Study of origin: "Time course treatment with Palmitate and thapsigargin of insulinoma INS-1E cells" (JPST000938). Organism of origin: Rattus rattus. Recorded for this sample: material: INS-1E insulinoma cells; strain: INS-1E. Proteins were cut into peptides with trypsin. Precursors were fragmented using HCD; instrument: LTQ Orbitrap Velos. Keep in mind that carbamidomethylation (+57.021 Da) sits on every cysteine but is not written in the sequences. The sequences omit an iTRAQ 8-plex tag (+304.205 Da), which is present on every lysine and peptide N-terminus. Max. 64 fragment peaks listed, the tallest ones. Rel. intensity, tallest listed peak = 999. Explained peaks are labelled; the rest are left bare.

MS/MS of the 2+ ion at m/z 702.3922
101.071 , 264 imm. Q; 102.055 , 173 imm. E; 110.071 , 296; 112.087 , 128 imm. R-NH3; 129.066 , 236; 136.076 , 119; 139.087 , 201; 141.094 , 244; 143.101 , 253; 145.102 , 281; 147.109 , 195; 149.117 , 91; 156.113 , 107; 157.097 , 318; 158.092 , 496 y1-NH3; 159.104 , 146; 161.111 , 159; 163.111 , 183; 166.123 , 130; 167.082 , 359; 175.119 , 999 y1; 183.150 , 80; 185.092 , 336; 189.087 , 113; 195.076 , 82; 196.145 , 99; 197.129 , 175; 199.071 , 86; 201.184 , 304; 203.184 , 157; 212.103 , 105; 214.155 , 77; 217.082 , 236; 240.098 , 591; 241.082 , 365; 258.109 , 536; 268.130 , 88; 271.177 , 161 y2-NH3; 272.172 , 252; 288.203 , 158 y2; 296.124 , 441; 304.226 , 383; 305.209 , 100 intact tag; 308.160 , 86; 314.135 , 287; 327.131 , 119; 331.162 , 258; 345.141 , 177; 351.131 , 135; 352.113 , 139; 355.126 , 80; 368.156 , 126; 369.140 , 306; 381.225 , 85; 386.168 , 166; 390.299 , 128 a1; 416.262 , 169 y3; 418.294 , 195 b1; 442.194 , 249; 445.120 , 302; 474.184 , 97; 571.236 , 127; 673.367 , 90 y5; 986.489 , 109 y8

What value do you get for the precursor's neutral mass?
Applying (m/z − 1.00728) × 2 yields 1402.770 Da.

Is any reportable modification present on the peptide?
Negative.

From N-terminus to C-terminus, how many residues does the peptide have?
Its length is 9 residues.

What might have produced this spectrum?
IPSEQEQLR [99%]

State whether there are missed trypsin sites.
No site was missed.

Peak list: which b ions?
b1.

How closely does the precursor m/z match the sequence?
m/z (calc) = 702.3934; error = -1.7 ppm.